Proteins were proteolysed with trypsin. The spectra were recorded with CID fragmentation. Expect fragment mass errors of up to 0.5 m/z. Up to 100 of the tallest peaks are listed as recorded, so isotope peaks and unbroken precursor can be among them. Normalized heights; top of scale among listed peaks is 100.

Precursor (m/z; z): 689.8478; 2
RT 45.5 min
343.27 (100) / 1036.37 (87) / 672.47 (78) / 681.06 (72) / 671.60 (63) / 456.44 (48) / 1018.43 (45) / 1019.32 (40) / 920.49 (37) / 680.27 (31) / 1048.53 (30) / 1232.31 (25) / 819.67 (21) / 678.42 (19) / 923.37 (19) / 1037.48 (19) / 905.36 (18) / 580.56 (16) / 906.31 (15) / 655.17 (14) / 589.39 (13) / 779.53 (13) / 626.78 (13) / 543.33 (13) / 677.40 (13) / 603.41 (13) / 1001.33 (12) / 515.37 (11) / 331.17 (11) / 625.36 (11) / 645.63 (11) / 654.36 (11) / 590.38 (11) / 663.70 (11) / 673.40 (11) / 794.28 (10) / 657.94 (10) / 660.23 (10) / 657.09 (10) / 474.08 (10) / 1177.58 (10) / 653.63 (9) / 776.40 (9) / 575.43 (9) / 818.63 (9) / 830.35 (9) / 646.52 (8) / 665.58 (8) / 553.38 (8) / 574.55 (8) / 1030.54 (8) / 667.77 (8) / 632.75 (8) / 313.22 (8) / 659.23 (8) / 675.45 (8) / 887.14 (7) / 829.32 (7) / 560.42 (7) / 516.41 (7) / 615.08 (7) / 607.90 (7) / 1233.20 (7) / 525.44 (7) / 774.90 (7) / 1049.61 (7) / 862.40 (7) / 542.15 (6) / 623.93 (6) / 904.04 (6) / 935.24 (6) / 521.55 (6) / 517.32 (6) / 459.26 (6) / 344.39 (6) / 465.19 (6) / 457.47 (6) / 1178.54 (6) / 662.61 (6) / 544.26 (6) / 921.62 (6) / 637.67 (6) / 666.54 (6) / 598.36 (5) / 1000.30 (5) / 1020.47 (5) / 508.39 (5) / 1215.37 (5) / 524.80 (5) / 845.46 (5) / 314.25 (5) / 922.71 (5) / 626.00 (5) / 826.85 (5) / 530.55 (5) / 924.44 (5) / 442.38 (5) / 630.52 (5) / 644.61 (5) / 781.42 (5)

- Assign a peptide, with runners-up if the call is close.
  1. NSEQTESFLPVK 0.99

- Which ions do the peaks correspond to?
  343.27 y3
456.44 y4
603.41 y5
819.67 y7
920.49 y8
1048.53 y9
1177.58 y10
589.39 y10 2+
331.17 b3
459.26 b4
776.40 b7
923.37 b8
1036.37 b9
1030.54 y9-H2O
313.22 b3-H2O
542.15 b5-H2O
543.33 b5-NH3
905.36 b8-H2O
1018.43 b9-H2O
681.06 precursor-H2O 2+
457.47 y4 iso1
544.26 b5-NH3 iso1
921.62 y8 iso1
924.44 b8 iso1
1037.48 b9 iso1
1049.61 y9 iso1
1178.54 y10 iso1

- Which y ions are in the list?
  y3, y4, y5, y7, y8, y9 and y10.

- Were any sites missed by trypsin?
  It has none.